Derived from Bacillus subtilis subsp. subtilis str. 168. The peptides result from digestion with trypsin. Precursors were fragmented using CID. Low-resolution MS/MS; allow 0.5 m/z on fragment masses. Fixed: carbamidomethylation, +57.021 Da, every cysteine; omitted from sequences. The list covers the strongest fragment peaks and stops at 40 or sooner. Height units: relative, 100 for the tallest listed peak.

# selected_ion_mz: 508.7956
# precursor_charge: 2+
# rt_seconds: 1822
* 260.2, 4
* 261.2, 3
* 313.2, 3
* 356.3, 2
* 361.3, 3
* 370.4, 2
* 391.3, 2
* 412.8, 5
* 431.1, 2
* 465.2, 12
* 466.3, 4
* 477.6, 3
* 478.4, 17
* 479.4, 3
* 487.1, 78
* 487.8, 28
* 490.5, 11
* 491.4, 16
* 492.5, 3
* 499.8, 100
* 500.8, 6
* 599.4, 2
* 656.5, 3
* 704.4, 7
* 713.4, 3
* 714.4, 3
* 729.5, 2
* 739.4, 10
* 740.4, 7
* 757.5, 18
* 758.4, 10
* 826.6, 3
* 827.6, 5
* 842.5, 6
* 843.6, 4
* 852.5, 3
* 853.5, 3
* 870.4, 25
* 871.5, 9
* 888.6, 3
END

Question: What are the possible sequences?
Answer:
#1 [+43.0058]-IRGAGTGTIK: probable

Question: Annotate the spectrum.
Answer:
- 260.2: y(2)
- 313.2: b(2)
- 361.3: y(3)
- 499.8: parent-H2O(2+)
- 599.4: b(6)
- 656.5: b(7)
- 704.4: y(8)
- 739.4: b(8)-H2O
- 757.5: b(8)
- 758.4: b(8)+i
- 852.5: b(9)-H2O
- 853.5: b(9)-NH3
- 870.4: b(9)
- 871.5: b(9)+i

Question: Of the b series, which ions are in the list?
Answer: b2, b6, b7, b8 and b9.